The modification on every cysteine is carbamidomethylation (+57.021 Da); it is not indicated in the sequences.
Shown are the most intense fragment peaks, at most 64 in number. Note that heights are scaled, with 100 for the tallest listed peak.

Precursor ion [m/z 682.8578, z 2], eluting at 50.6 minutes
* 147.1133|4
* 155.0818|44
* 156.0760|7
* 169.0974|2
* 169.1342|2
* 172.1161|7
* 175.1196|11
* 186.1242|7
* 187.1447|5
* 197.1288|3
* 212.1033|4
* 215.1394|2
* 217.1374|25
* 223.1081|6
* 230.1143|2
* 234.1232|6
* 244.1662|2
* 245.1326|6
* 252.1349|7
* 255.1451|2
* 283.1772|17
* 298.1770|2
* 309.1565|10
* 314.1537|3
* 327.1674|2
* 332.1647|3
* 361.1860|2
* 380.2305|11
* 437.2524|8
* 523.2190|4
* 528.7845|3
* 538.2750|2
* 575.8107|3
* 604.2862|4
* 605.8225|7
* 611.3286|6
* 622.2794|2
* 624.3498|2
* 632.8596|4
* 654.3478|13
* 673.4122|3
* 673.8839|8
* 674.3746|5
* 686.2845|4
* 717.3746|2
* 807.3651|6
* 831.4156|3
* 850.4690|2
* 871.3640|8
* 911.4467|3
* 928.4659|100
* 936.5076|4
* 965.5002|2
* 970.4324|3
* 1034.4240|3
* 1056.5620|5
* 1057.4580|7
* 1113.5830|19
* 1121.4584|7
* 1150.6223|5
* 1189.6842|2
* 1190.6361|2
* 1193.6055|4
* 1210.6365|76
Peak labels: y1 175.1196, y3 361.1860, y5 604.2862, y6 717.3746, y7 831.4156, y8 928.4659, y9 1056.5620, y9(2+) 528.7845, y10 1113.5830, y11 1210.6365, y11(2+) 605.8225, y12(2+) 654.3478, b2 155.0818, b3 252.1349, b4 309.1565, b5 437.2524, y8-17 911.4467, y11-17 1193.6055, b3-18 234.1232, internal GK 186.1242, internal PN 212.1033, internal PGK 283.1772, internal PPGK 380.2305
Peptide call: GPPGKPNLGWGER - almost certain, 99%
Modifications: none
Formula: C61H93N19O17
Mass error: +1.0 ppm
Backbone bonds with an ion: 10 of 12
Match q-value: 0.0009
Observed mass: 1363.701 Da
Termini: one end was not made by the enzyme
Order not shown by the fragments: G9-W10, G11-E12

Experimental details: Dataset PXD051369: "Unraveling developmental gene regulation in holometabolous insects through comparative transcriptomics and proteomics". In terms of species, the sample is from Bombyx mori. Sample conditions: material: whole animal; time: pupa, day 3 post-pupation; stage: pupa. Digestion was done with trypsin. These are HCD spectra acquired on Orbitrap Exploris 480.